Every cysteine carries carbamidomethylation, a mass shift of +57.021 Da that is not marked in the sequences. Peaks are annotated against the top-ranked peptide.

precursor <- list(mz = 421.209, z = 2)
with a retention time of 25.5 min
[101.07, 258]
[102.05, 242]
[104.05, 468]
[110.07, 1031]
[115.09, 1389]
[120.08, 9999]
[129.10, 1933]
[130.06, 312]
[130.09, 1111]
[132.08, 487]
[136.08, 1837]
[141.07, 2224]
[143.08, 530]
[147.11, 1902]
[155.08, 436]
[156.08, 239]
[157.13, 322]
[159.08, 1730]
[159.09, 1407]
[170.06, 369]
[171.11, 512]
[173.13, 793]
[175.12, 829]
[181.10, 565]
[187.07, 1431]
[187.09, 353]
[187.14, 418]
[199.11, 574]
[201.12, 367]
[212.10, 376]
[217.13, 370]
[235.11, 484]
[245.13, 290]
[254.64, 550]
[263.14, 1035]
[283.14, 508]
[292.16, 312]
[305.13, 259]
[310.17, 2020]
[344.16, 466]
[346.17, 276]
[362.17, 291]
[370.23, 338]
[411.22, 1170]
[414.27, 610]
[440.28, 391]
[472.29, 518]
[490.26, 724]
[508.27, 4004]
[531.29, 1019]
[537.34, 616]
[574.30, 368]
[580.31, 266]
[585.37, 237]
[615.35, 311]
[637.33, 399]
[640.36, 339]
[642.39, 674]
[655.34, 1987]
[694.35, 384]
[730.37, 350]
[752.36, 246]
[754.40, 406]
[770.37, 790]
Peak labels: 147.11 -> y1; 310.17 -> y2; 411.22 -> y3; 508.27 -> y4; 254.64 -> y4++; 655.34 -> y5; 770.37 -> y6; 187.07 -> b2; 129.10 -> y1-H2O; 130.09 -> y1-NH3; 292.16 -> y2-H2O; 490.26 -> y4-H2O; 637.33 -> y5-H2O; 752.36 -> y6-H2O; 159.08 -> a2; 171.11 -> int. PT-CO; 181.10 -> int. PT-H2O; 199.11 -> int. PT; 217.13 -> int. FP-CO; 245.13 -> int. FP; 344.16 -> int. PTY-H2O; 346.17 -> int. FPT; 362.17 -> int. PTY; 120.08 -> F immonium; 136.08 -> Y immonium
Peptide candidates:
1) ADFPTYK (high, 99%)
Calculated monoisotopic mass: 840.4018 Da | Intensity explained: 62% | Cleavages seen: 6 of 6 | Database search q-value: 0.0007 | Protein: Cathepsin B-like (LOC116293307, A0A6P8HVF3) | Location: 257-263 | Neutral mass: 840.403 Da | Stretches of unproven order: none

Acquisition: Organism: Actinia fragacea. Proteins were proteolysed with trypsin. The peptides were measured on Q Exactive HF.